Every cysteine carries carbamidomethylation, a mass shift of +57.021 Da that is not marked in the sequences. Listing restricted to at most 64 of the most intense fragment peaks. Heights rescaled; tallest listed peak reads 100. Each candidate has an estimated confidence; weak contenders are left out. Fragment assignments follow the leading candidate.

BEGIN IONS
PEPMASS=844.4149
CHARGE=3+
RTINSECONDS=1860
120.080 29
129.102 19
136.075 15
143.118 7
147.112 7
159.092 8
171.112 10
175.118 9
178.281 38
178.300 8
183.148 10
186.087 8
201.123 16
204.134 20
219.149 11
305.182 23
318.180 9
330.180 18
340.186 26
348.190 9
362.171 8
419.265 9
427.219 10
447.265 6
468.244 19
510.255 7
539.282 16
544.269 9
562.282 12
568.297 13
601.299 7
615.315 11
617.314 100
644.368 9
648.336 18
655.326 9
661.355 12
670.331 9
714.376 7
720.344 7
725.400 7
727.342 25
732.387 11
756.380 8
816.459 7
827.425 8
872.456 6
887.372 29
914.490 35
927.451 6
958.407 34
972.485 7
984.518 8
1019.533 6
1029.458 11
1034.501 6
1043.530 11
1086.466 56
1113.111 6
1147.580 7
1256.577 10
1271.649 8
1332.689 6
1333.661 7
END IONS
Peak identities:
  120.080 immonium F
  129.102 y1-H2O
  136.075 immonium Y
  143.118 VA-CO internal
  147.112 y1
  171.112 VA internal
  186.087 GQ internal
  201.123 b2
  204.134 y2
  305.182 y3
  330.180 b3-H2O
  348.190 b3
  362.171 FVD internal
  419.265 a4
  447.265 b4
  468.244 y4
  539.282 y5
  544.269 b5-H2O
  562.282 b5
  661.355 b6
  714.376 b7-H2O
  727.342 y7
  732.387 b7
  872.456 b9-H2O
  887.372 y8
  958.407 y9
  1029.458 y10
  1086.466 y11
  1256.577 y13
  1332.689 b14
Leading candidate: LSFVDVATGSLGQGLGAACGMAYTGK, 0.99
Theoretical neutral mass: 2530.2196 Da
Intensity explained: 51%
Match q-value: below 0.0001
Protein's organism: Mus musculus
Neutral mass: 2530.223 Da
Order not fixed by the main ion series: L1-S2, T8-Q13, G20-M21

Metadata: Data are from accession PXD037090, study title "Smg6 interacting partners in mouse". The sample material stems from Mus musculus. Sample details: material: chromatoid body from testis; genotype: Smg6 germ-cell conditional knockout (Ngn3-Cre); extract: DDX4 immunoprecipitation (chromatoid body isolation). The digest was prepared with trypsin. MS instrument: LTQ Orbitrap Elite | fragmentation: HCD.